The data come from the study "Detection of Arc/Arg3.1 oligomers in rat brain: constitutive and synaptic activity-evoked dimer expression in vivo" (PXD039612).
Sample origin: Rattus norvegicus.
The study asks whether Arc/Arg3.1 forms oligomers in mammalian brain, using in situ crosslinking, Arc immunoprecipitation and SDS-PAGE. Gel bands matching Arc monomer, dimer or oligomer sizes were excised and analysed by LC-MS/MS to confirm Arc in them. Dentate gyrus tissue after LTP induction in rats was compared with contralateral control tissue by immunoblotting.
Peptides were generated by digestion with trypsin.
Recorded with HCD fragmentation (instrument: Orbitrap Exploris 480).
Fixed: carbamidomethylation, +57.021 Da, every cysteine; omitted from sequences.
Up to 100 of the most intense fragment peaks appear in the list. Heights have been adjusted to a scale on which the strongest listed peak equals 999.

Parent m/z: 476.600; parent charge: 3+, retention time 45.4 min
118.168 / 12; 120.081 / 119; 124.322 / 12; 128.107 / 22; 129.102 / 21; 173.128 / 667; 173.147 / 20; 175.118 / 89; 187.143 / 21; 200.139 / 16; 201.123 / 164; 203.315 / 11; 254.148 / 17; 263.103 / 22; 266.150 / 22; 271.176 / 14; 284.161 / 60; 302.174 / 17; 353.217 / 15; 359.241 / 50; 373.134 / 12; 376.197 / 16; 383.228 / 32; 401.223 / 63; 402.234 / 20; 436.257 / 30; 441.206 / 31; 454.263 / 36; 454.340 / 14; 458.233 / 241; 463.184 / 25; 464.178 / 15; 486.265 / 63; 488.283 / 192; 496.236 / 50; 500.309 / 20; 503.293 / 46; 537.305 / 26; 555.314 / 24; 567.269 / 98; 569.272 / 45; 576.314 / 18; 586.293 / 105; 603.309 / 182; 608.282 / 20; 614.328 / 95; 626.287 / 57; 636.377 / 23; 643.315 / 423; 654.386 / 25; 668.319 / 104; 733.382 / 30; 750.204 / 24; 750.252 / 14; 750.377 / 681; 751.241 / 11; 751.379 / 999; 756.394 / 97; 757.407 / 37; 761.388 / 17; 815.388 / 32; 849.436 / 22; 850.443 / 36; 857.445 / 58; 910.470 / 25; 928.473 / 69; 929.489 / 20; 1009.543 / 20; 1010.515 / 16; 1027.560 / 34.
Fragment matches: 175.118: y1+ +R; 458.233: y4+ +GPE; 586.293: y5+ +Q; 643.315: y6+ +G; 756.394: y7+ +L; 857.445: y8+ +T; 928.473: y9+ +A; 614.328: y12++ +TVV; 201.123: b2+ +VT; 302.174: b3+ +T; 500.309: b5+ +VV; 1027.560: b11+; 441.206: y4-NH3+; 569.272: y5-NH3+; 626.287: y6-NH3+; 910.470: y9-H2O+; 1009.543: y10-H2O+; 1010.515: y10-NH3+; 284.161: b3-H2O+; 383.228: b4-H2O+; 654.386: b7-H2O+; 173.128: a2+
Proposed peptide: VTTVVATLGQGPER - confident
Chemical formula: C61H106N18O21
Calculated monoisotopic mass: 1426.7780 Da
Cleavages seen: 10 of 13
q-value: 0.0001
Neutral mass: 1426.778 Da
Probable co-eluting peptide: TVFDEAIR, 2+, precursor 475.75. Ions: 359.241: y3+; 488.283: y4+; 603.309: y5+; 750.377: y6+